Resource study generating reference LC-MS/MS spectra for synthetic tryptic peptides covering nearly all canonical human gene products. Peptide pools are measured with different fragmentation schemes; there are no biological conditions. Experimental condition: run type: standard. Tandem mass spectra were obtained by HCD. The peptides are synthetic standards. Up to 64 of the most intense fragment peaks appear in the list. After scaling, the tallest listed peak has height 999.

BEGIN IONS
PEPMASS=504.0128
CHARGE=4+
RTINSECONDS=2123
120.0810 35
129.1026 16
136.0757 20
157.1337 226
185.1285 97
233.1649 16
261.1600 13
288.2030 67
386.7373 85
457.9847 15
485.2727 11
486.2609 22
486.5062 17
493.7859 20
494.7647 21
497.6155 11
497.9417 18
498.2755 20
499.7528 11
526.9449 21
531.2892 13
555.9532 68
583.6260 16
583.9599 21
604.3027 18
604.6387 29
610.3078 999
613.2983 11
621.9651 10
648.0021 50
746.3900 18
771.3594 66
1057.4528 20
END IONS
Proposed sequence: AIYSSFKDDVDLKQDLR (prob. 99%)
Modified residues: none | Precursor error: +0.3 ppm | Explained intensity: 84% | Bonds covered: 9 of 16 | Observed mass: 2012.022 Da
Labelled peaks: 610.3078 = y15+++, 157.1337 = a2, 185.1285 = b2, 386.7373 = y6++, 555.9532 = y14+++, 288.2030 = y2, 648.0021 = y16+++, 120.0810 = imm(F), 526.9449 = y13+++, 493.7859 = y8++, 136.0757 = imm(Y), 746.3900 = y12++, 457.9847 = y15++++, 531.2892 = y4, 485.2727 = y8-NH3++, 499.7528 = p-NH3++++